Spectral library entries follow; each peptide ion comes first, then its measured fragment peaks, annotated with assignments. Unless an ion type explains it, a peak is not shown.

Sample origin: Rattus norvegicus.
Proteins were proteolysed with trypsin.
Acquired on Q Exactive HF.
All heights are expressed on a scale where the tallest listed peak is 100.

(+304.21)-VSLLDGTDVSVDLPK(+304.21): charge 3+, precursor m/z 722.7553
159.113 4 internal VS-28
173.056 2 internal DG
187.108 7 internal VS
201.123 2 internal SL
215.103 2 internal DV
229.118 3 internal LD
256.093 7 internal DGT-18
274.103 3 internal DGT
284.124 3 internal DVS-18
286.141 1 internal LDG
302.135 8 internal DVS
305.215 6 intact tag
389.130 6 internal DGTD
404.283 10 b1
451.320 20 y1
491.315 8 b2
548.373 100 y2
576.404 2 a3
586.389 5 b3-18
604.399 33 b3
661.458 12 y3
689.489 2 a4
717.483 43 b4
776.482 18 y4
832.510 30 b5
875.552 4 y5
889.532 14 b6
962.585 8 y6
972.569 8 b7-18
990.580 13 b7
1087.596 12 b8-18
1105.607 37 b8
1204.676 4 b9
1273.697 8 b10-18
1291.707 4 b10
1505.804 3 b12
Assignment confidence: near certain

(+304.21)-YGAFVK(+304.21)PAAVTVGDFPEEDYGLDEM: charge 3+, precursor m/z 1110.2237
120.081 6 imm(F)
136.076 11 imm(Y)
150.058 4 y1
199.108 3 internal PE-28
217.082 6 internal ED-28
227.103 9 internal PE
245.077 14 internal ED
261.090 10 y2-18
279.099 3 y2
286.140 6 internal GLD
305.214 6 intact tag
336.119 4 internal DYG
356.145 11 internal PEE
376.117 3 y3-18
415.182 4 internal GLDE
449.203 5 internal DYGL
468.278 10 b1
471.172 25 internal PEED
525.299 3 b2
596.337 9 b3
634.236 5 internal PEEDY
691.257 6 internal PEEDYG
727.297 4 y6
743.405 13 b4
842.473 16 b5
1197.461 7 y10
1246.781 8 a6
1274.776 100 b6
1414.870 4 a8
1442.866 27 b8
1485.909 7 a9
1513.902 55 b9
1584.976 8 a10
1612.971 66 b10
1696.007 25 b11-18
1714.018 51 b11
1785.092 6 a12
1795.076 23 b12-18
1813.087 23 b12
1870.108 12 b13
1985.135 99 b14
2104.209 19 a15
2132.204 38 b15
2602.368 9 b19
Assignment confidence: near certain

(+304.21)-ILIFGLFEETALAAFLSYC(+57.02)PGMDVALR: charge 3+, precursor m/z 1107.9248
120.081 20 imm(F)
175.119 8 y1
185.128 2 internal AL
241.082 1 internal EE-18
249.124 2 internal FE-28
256.166 2 internal ALA
259.093 4 internal EE
277.118 12 internal FE
288.203 2 y2
359.240 4 y3
401.149 4 internal PGMD
406.161 6 internal FEE
418.299 6 b1
447.224 1 internal GLFE
458.309 15 y4
531.383 8 b2
571.255 1 internal PGMDVA
573.336 3 y5
644.467 25 b3
791.535 22 b4
841.424 3 y8-17
848.557 52 b5
858.450 44 y8
933.646 4 a6
961.641 100 b6
1001.458 3 y9-17
1018.482 32 y9
1181.545 33 y10
1237.753 33 b8
1250.562 2 y11-18
1268.577 54 y11
1366.796 17 b9
1381.662 27 y12
1439.848 2 a10
1449.833 42 b10-18
1467.843 21 b10
1520.870 75 b11-18
1528.730 25 y13
1538.881 9 b11
1599.767 20 y14
1633.953 2 b12-18
1651.964 9 b12
1670.804 13 y15
1723.000 6 b13
1783.886 5 y16
1794.035 2 b14
1854.925 2 y17
Assignment confidence: near certain

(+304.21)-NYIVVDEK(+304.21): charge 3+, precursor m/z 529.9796
136.076 1 imm(Y)
171.149 4 internal VV-28
185.165 2 internal IV-28
187.108 1 internal VD-28
199.144 1 internal VV
213.160 1 internal IV
215.103 1 internal VD
305.215 8 intact tag
451.320 15 y1
554.326 21 a2
562.352 5 y2-18
565.294 2 b2-17
580.363 15 y2
582.321 100 b2
667.410 6 a3
677.379 3 y3-18
695.395 32 y3
695.405 20 b3
776.448 2 y4-18
Assignment confidence: near certain